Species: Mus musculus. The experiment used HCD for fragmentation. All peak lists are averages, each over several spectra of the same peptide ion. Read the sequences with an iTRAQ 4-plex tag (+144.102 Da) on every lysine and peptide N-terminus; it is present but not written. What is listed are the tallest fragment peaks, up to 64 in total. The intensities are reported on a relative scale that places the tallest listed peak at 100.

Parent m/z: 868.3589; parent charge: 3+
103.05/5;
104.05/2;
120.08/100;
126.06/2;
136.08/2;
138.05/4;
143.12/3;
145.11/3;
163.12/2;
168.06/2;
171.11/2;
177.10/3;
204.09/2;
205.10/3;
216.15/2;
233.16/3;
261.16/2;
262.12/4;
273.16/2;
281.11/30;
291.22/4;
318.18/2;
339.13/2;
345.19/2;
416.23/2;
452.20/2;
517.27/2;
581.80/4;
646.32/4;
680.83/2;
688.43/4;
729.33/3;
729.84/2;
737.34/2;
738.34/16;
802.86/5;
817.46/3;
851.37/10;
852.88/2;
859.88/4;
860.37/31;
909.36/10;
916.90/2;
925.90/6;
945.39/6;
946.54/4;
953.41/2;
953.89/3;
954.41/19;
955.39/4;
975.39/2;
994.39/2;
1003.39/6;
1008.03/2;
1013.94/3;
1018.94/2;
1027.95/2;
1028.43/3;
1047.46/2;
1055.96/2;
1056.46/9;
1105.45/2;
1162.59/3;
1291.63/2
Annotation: 104.05 [immonium M]; 120.08 [immonium F]; 143.12 [int(GL-CO)]; 145.11 [whole tag]; 171.11 [int(GL)]; 177.10 [int(GF-CO)]; 205.10 [int(GF)]; 216.15 [b1]; 233.16 [int(LF-CO)]; 261.16 [int(LF)]; 262.12 [int(GFG)]; 281.11 [y2]; 318.18 [int(FGL)]; 345.19 [b2]; 416.23 [b3]; 517.27 [b7²⁺]; 581.80 [b8²⁺]; 646.32 [b9²⁺]; 680.83 [b10-H3PO4²⁺]; 688.43 [b4]; 738.34 [b11-H3PO4²⁺]; 802.86 [b12-H3PO4²⁺]; 817.46 [b5]; 860.37 [b13-H3PO4²⁺]; 909.36 [b13²⁺]; 925.90 [b14-H3PO4²⁺]; 954.41 [b15-H3PO4²⁺]; 994.39 [b15-H2O²⁺]; 1003.39 [b15²⁺]; 1027.95 [b16-H3PO4²⁺]; 1028.43 [b16-H3PO4²⁺ iso1]; 1056.46 [b17-H3PO4²⁺]; 1105.45 [b17²⁺]; 1162.59 [b8]; 1291.63 [b9]
Call: AEAKEESEES(ph)DEDMGFGLFD
Conf.: 0.99
Modifications: phosphorylation on S10
Formula: C101[13C]6H160N23[15N]2O46PS
Calculated monoisotopic mass: 2602.0550 Da
Residues whose order the peaks leave open: E6-S7, S10-D13, M14-G15, F16-G17, F19-D20